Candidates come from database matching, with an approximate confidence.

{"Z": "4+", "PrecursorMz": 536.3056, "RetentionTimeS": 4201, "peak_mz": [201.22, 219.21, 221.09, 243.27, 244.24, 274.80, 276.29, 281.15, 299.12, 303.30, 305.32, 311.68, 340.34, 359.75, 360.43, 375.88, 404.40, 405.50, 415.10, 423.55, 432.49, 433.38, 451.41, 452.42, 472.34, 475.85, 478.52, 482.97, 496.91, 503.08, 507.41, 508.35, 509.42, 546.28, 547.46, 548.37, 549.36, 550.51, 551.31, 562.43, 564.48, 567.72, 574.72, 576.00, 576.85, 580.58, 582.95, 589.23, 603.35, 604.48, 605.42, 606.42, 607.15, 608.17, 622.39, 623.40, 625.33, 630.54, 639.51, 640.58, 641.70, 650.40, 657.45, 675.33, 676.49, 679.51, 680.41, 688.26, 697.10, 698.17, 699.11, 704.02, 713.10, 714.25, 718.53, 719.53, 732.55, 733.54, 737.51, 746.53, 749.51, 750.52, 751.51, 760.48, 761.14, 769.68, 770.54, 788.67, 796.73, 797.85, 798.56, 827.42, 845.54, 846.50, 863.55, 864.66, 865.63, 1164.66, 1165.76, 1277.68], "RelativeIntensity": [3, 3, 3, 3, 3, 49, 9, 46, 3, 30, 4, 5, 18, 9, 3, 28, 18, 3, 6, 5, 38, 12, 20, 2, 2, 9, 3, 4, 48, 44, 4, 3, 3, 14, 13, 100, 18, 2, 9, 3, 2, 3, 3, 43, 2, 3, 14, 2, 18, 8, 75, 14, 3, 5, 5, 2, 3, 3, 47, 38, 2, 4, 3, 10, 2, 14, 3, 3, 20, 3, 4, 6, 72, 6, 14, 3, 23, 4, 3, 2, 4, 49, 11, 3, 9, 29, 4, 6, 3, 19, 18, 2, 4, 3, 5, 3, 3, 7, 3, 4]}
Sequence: (+304.21)-VM(+15.99)AGALEGDIFIGPK(+304.21) (moderate); (+304.21)-VM(+15.99)AGALEGDLFIGPK(+304.21) (very low)
The I/L forms fit the peaks equally well.
Precursor neutral mass: 2141.193 Da
Peak assignments (best match): 548.37 (y2); 605.42 (y3); 713.10 (b11++); 274.80 (y2++); 750.52 (b5); 496.91 (b7++); 639.51 (b10++); 576.00 (y8++); 432.49 (b6++); 303.30 (y3++); 769.68 (b12++); 375.88 (b5++); 732.55 (y11++ or b5-H2O); 697.10 (y10++); 451.41 (y1); 797.85 (b13++); 340.34 (b4++); 549.36 (y2 isotope); 404.40 (b1); 679.51 (b4); 606.42 (y3 isotope); 582.95 (b9++); 718.53 (y4); 751.51 (b5 isotope); 359.75 (y4++); 551.31 (b2); 761.14 (y12++); 276.29 (b2++); 1164.66 (b9); 863.55 (b6); 622.39 (b3); 845.54 (b6-H2O); 1277.68 (b10); 405.50 (b1 isotope); 1165.76 (b9 isotope); 865.63 (y5); 864.66 (b6 isotope); 680.41 (b4 isotope); 719.53 (y4 isotope); 796.73 (y13++); 452.42 (y1 isotope); 623.40 (b3 isotope)

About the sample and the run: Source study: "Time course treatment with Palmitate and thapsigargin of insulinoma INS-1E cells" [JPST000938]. This one is from Rattus rattus. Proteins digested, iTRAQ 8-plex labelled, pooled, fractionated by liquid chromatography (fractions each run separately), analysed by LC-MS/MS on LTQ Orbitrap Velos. Recorded for this sample: material: INS-1E insulinoma cells; strain: INS-1E. The digest was prepared with trypsin. Measured on LTQ Orbitrap Velos (CID). Fragment masses are of low resolution, good to about 0.5 m/z.